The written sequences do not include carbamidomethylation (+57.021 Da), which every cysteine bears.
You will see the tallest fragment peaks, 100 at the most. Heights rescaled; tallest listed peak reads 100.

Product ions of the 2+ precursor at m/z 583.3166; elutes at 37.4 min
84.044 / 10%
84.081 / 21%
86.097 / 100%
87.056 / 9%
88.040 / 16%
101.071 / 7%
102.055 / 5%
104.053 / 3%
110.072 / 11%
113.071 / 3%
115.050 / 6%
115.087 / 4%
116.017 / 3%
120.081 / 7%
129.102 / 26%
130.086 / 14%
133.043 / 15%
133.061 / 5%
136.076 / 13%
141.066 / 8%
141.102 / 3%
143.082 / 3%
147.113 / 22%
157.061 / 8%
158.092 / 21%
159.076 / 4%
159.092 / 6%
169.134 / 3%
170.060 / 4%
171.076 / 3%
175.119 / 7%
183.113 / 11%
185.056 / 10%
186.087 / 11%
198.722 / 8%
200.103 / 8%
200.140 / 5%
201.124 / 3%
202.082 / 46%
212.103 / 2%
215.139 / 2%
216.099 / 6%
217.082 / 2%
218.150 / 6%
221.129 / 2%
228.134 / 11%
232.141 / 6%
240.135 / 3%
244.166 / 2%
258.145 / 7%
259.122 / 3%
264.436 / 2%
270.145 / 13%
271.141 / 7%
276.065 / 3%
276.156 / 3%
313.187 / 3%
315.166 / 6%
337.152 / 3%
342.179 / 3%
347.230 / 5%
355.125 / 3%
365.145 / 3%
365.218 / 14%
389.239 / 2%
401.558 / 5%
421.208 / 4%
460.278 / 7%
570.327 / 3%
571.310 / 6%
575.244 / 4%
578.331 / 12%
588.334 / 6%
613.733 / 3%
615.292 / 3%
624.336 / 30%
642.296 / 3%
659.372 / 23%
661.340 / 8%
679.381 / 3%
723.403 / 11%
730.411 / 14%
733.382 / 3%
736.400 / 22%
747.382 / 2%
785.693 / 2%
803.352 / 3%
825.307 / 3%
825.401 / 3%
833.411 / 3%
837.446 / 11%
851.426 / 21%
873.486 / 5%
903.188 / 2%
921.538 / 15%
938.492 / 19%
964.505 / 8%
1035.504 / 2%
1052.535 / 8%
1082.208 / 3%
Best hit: INTNVYNSLK 0.99
Formula: C51H84N14O17
Mass error: +4.1 ppm
Matched intensity: 36%
Protein match: Protein MEMO1 (G4V8U3)
Taxon: Schistosoma mansoni
Observed mass: 1164.619 Da
Order taken from the database: Y6-N7, S8-L9
Fragment ions: 147.11: y1 | 347.23: y3 | 624.34: y5 | 723.40: y6 | 837.45: y7 | 938.49: y8 | 1052.54: y9 | 228.13: b2 | 129.10: y1-H2O | 130.09: y1-NH3 | 1035.50: y9-NH3 | 200.14: a2 | 315.17: TNV internal | 365.15: YNS internal | 84.08: K-NH3 immonium | 86.10: L/I immonium | 87.06: N immonium | 136.08: Y immonium

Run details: The specimen is from Schistosoma mansoni. Recorded for this sample: material: esophageal fragment; time: adult, 45 days after mouse infection. Protein digestion was performed with trypsin.